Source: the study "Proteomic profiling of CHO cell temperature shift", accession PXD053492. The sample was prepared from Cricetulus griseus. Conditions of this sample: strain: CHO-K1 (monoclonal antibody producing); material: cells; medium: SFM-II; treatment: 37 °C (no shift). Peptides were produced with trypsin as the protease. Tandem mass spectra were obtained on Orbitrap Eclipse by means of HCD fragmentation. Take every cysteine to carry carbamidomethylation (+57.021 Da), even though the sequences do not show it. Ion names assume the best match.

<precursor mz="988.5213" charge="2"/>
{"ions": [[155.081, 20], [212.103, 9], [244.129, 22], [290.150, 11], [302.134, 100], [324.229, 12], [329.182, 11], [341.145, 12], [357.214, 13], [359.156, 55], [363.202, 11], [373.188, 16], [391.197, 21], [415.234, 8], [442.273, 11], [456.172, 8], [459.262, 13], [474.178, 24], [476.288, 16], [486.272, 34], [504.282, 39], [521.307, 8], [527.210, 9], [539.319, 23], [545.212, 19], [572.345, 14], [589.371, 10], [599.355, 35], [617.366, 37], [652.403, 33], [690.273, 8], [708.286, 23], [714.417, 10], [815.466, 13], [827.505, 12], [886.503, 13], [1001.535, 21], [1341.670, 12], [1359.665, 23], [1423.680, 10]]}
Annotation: 302.134 is y3 +PGE, 359.156 is y4 +G, 474.178 is y5 +D, 545.212 is y6 +A, 708.286 is y7 +Y, 1359.665 is y13, 244.129 is b3 +TAA, 391.197 is b4 +F, 504.282 is b5 +L, 617.366 is b6 +L, 714.417 is b7 +P, 827.505 is b8 +I, 341.145 is y4-H2O, 456.172 is y5-H2O, 527.210 is y6-H2O, 690.273 is y7-H2O, 1341.670 is y13-H2O, 155.081 is b2-H2O, 373.188 is b4-H2O, 486.272 is b5-H2O, 599.355 is b6-H2O, 363.202 is a4, 476.288 is a5, 589.371 is a6, 212.103 is internal-GPG, 290.150 is internal-AAF, 324.229 is internal-LLP, 329.182 is internal-LSQ, 539.319 is internal-PILSQ, 652.403 is internal-PILSQI
Call: TAAFLLPILSQIYADGPGE 0.99
Share of listed intensity explained: 84%
Backbone bonds with an ion: 11 of 18
Neutral mass: 1975.028 Da
Peptide ends: one end was not made by the enzyme
Stretches of unproven order: T1-A3, L9-I12, P17-E19